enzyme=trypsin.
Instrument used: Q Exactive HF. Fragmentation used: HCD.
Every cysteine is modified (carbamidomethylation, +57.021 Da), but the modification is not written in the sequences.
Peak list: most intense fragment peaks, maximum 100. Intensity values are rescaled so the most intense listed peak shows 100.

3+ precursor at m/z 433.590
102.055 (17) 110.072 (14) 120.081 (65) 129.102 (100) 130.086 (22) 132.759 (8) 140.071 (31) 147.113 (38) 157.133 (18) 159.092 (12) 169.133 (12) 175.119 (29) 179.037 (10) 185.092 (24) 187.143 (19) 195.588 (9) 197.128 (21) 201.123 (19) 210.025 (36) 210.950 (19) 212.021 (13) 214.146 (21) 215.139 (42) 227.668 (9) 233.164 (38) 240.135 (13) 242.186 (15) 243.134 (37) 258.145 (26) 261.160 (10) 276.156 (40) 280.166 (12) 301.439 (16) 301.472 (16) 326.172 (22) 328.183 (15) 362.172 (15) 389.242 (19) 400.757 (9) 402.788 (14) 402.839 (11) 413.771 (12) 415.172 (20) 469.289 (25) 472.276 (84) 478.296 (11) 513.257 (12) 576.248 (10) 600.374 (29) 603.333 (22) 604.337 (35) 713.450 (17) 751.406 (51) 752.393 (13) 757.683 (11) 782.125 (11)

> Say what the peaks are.
mz,ion
147.113,y1+
276.156,y2+
472.276,y4+
600.374,y5+
713.450,y6+
413.771,y7++
478.296,y8++
129.102,y1-H2O+
130.086,y1-NH3+
258.145,y2-H2O+
469.289,y8-H2O++
326.172,b3-H2O+
102.055,a1+

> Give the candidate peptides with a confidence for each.
ETLELLKPVEK (confidence 0.99)